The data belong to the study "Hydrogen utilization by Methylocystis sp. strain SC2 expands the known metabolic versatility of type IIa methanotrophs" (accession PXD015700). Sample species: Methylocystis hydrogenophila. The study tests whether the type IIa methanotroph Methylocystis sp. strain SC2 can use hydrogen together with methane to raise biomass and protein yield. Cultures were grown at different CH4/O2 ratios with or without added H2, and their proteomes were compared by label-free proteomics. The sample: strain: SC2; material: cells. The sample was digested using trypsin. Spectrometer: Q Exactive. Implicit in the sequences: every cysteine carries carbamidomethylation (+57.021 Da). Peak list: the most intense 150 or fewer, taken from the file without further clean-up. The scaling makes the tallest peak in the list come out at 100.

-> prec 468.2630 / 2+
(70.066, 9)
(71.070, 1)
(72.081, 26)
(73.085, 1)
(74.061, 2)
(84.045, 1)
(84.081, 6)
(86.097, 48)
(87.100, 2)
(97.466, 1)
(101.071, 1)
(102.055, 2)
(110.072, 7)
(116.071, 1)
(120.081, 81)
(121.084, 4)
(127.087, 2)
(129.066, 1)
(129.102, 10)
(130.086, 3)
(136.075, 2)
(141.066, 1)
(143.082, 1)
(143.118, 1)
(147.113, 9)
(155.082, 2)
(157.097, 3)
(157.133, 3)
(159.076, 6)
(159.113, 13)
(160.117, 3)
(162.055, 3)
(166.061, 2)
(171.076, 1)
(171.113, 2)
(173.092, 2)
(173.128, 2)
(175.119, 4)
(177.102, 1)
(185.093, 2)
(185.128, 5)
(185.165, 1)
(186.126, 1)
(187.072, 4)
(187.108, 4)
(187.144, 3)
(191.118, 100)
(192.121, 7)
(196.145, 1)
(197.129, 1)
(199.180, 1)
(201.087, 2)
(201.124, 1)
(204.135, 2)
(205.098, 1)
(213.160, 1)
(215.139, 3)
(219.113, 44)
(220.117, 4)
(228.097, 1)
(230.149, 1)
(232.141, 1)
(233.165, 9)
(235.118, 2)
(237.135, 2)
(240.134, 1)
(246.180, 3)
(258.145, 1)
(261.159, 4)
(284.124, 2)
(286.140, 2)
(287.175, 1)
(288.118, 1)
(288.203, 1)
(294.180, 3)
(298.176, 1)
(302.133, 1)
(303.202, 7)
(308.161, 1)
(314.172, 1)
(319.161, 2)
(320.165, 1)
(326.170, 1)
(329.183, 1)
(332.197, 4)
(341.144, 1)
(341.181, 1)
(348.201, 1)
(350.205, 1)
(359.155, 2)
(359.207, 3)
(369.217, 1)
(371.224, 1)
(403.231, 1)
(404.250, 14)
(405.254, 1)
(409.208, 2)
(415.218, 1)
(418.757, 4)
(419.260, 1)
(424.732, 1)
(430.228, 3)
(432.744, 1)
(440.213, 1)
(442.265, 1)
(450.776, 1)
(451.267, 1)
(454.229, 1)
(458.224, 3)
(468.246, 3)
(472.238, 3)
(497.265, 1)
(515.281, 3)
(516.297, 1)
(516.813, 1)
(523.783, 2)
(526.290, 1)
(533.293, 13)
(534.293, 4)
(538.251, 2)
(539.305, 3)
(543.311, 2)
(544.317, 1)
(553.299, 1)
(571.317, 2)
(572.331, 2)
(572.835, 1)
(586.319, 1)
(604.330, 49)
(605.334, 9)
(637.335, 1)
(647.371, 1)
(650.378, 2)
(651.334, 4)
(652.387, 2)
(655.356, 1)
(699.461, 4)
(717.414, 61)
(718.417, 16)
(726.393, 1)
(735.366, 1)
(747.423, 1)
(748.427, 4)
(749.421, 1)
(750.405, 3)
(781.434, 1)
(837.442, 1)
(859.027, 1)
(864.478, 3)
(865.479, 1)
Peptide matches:
* AFLAETGVK | 0.99
Modified residues: none
Formula: C43H70N10O13
Matched intensity: 78%
Bonds covered: 8 of 8
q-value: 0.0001
Neutral mass: 934.511 Da
Residues whose order the peaks leave open: none
Matched peaks: immonium V at 72.081 | immonium V 13C at 73.085 | immonium T at 74.061 | immonium E-H2O at 84.045 | immonium K-NH3 at 84.081 | immonium L/I at 86.097 | immonium L/I 13C at 87.100 | immonium E at 102.055 | immonium F at 120.081 | immonium F 13C at 121.084 | y1-H2O at 129.102 | y1-NH3 at 130.086 | TG-H2O internal at 141.066 | y1 at 147.113 | GV internal at 157.097 | LA-CO internal at 157.133 | TG internal at 159.076 | AE-CO internal at 173.092 | LA internal at 185.128 | a2 at 191.118 | a2 13C at 192.121 | AE internal at 201.087 | b2 at 219.113 | b2 13C at 220.117 | FL-CO internal at 233.165 | y2 at 246.180 | y5-H2O²⁺ at 258.145 | FL internal at 261.159 | AET-H2O internal at 284.124 | ETG internal at 288.118 | AET internal at 302.133 | y3 at 303.202 | LAE internal at 314.172 | b3 at 332.197 | y7-H2O²⁺ at 350.205 | AETG internal at 359.155 | y7²⁺ at 359.207 | b4 at 403.231 | y4 at 404.250 | y4 13C at 405.254 | LAET internal at 415.218 | y8²⁺ at 432.744 | y5-H2O at 515.281 | y5 at 533.293 | y5 13C at 534.293 | y6-H2O at 586.319 | y6 at 604.330 | y6 13C at 605.334 | y7 at 717.414 | y7 13C at 718.417 | y8 at 864.478 | y8 13C at 865.479